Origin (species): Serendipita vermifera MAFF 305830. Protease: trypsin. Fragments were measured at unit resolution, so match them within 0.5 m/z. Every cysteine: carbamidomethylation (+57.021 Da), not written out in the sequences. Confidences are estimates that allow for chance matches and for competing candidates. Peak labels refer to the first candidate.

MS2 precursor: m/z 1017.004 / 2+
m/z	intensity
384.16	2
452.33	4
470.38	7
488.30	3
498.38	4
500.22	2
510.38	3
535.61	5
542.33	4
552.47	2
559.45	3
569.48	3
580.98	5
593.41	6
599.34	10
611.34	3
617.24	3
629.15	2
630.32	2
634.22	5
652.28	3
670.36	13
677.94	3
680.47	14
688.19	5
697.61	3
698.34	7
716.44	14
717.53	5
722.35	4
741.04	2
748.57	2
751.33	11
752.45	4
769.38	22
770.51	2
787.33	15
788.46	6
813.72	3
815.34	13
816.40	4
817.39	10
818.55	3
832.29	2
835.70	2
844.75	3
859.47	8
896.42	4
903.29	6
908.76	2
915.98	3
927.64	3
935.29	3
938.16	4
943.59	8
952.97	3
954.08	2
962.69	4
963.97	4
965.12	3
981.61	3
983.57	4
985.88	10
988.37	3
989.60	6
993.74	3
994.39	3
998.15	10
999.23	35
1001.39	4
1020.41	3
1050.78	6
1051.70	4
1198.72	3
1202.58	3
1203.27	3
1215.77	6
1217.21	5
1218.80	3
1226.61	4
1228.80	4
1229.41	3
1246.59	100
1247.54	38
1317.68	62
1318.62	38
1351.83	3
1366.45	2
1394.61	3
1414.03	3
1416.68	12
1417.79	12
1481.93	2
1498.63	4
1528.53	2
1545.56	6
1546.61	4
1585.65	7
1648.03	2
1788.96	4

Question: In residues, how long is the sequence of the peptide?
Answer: Length: 20 residues.

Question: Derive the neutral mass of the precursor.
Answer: 2031.993 Da. Working: subtract the proton mass 1.00728 from the m/z, then multiply by 2.

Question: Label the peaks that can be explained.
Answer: 1246.59 y12 | 1317.68 y13 | 1247.54 y12 M+1 | 1318.62 y13 M+1 | 769.38 b8-H2O | 787.33 b8 | 716.44 b7 | 815.34 y16-H2O^2+ or y16-NH3^2+ | 1416.68 y14 | 1417.79 y14 M+1 | 599.34 b6-H2O | 1585.65 b16 | 698.34 b7-H2O | 717.53 b7 M+1 | 983.57 b10 | 1498.63 b15 | 617.24 b6 | 488.30 b5 | 770.51 b8-H2O M+1

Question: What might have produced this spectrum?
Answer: EVSATEVAPVEDEAASSLTK
Confidence: 0.99

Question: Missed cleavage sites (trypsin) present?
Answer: No site was missed.

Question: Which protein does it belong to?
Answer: Probable electron transfer flavoprotein subunit alpha (M408DRAFT_14959, A0A0C2X0X1), residues 129 to 148.

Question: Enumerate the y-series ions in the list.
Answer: y12, y13 and y14.

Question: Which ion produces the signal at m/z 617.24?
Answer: The identity of the m/z 617.24 peak is b6: the first 6 residues (EVSATE), charge 1+.